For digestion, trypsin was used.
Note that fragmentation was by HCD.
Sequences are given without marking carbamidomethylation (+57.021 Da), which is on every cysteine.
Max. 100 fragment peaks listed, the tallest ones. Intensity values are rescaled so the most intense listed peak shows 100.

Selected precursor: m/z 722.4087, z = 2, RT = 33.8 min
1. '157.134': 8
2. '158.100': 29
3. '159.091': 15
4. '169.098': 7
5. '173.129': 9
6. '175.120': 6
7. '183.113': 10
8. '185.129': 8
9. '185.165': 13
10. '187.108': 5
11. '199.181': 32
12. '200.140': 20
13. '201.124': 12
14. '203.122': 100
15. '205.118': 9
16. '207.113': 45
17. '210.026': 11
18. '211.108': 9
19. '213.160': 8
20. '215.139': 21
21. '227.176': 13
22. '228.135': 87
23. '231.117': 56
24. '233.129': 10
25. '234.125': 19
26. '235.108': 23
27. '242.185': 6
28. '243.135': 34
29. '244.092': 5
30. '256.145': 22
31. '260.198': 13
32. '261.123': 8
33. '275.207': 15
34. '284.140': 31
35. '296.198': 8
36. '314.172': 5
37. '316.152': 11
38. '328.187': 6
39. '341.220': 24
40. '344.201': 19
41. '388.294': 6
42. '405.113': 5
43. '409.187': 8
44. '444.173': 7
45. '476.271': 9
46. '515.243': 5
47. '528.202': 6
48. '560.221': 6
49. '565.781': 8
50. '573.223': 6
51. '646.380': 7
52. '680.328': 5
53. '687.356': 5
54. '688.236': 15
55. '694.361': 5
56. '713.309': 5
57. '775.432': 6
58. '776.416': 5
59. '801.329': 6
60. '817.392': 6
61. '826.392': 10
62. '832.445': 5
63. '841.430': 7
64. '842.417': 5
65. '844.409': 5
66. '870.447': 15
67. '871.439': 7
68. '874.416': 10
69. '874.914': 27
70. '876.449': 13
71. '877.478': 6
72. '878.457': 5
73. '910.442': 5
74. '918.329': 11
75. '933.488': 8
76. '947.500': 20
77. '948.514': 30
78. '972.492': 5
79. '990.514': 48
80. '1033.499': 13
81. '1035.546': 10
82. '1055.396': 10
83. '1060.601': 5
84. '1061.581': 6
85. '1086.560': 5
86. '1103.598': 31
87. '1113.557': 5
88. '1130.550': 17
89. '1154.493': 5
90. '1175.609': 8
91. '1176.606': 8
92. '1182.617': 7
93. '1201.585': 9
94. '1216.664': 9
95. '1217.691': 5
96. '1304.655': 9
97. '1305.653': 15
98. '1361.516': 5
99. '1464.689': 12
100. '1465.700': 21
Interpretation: INILGTNEITDIK - 99%
Monoisotopic mass: 1442.7981 Da
Matched intensity: 20%
Bonds covered: 7 of 12
Residues the ladder does not order: I1-N2, N7-I9, T10-D11, I12-K13
Annotation:
mz,ion
260.198,y2
476.271,y4
832.445,y7
933.488,y8
990.514,y9
1103.598,y10
228.135,b2
341.220,b3
242.185,y2-18
972.492,y9-18
1086.560,y10-17
211.108,b2-17
200.140,a2
Likely also present: MVLAPWCEDIATEEEIKK (3+, m/z 721.36): b2 231.117, y2 275.207, b3 344.201, y3 388.294, y5 646.380, y11 1304.655, y12 1464.689